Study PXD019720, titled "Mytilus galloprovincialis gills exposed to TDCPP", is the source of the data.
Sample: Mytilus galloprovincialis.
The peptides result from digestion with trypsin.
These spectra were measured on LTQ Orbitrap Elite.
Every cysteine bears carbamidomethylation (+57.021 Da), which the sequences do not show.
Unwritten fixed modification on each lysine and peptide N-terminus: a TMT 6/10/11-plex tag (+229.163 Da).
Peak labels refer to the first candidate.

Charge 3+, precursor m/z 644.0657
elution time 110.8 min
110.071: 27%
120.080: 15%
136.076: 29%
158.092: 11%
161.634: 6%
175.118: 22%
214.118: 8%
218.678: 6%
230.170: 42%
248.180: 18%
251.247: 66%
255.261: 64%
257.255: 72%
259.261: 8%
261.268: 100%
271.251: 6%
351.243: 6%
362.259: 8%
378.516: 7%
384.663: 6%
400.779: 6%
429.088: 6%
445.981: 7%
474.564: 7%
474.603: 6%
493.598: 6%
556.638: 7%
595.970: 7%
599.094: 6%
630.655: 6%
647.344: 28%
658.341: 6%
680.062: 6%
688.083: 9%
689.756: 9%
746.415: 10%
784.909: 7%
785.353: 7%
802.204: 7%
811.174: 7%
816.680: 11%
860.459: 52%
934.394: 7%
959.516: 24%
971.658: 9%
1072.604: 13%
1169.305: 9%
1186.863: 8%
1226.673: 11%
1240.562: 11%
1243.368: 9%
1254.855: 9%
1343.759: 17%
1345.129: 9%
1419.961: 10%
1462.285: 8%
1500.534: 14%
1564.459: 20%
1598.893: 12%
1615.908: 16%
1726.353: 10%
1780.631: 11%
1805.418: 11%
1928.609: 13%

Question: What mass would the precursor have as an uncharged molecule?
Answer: The m/z less the proton mass (1.00728), all multiplied by 3, is 1929.175 Da.

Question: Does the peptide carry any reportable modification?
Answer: No, there is none to report.

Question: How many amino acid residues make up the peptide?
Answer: 15 amino acid residues.

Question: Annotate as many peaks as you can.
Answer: 175.118 = y1, 647.344 = y7, 746.415 = y8, 860.459 = y9, 959.516 = y10, 1072.604 = y11, 1343.759 = y14, 971.658 = b5, 158.092 = y1-NH3, 230.170 = tag ion

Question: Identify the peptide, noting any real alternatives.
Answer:
#1 KTGLIVNVSSAGGLR 0.99

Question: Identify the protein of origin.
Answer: Dehydrogenase/reductase SDR family member 1 (MGAL_10B080581, A0A8B6BVJ9), residues 151 to 165; number of other genes with the same peptide: 1.